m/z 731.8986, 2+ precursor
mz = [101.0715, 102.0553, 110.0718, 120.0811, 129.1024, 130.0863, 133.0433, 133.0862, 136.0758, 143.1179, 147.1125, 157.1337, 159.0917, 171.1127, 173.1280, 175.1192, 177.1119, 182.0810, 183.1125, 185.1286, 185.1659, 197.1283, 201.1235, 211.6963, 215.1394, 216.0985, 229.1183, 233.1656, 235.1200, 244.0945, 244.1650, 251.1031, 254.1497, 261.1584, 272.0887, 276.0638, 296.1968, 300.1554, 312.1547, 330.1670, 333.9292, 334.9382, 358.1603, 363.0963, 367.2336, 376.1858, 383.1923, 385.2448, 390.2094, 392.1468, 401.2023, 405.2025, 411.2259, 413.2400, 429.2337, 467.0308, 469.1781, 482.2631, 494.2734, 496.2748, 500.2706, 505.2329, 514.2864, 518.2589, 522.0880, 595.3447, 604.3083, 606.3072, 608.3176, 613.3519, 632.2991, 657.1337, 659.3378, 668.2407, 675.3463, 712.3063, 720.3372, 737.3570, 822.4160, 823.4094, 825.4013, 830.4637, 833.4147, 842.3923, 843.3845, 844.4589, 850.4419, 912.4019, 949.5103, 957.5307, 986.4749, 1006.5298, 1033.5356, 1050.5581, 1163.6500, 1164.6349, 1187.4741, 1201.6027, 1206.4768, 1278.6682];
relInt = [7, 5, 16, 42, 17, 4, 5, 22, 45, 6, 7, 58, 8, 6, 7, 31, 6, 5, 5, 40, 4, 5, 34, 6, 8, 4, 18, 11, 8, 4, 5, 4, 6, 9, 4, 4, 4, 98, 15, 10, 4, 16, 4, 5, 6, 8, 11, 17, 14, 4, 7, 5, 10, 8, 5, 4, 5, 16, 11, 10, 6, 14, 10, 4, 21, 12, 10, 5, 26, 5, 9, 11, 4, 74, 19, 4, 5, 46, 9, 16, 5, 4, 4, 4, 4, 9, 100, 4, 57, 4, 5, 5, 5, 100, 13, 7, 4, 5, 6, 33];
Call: AIN[Deamidated]ITVIENGYVR
Match confidence: 99%
Runners-up: -
PTMs: deamidation on N3; Molecular formula: C65H107N17O21; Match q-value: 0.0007
Peaks accounted for: y1 = 175.1192; y4 = 494.2734; y5 = 608.3176; y6 = 737.3570; y7 = 850.4419; y8 = 949.5103; y9 = 1050.5581; y10 = 1163.6500; y11 = 1278.6682; b2 = 185.1286; b3 = 300.1554; b4 = 413.2400; b5 = 514.2864; b6 = 613.3519; y6-17 = 720.3372; y7-17 = 833.4147; y9-17 = 1033.5356; b5-18 = 496.2748; b6-18 = 595.3447; a2 = 157.1337; a4 = 385.2448; int TV-28 = 173.1280; int TV-18 = 183.1125; int IT-18 = 197.1283; int TV = 201.1235; int IT = 215.1394; int EN-28 = 216.0985; int IN[Deamidated] = 229.1183; int EN = 244.0945; int N[Deamidated]IT-18 = 312.1547; int N[Deamidated]IT = 330.1670; int N[Deamidated]ITV = 429.2337; imm(E) = 102.0553; imm(Y) = 136.0758

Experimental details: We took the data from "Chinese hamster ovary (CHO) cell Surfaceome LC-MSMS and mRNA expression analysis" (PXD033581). Taxon: Cricetulus griseus. The digesting enzyme was trypsin. The instrument was Q Exactive HF-X.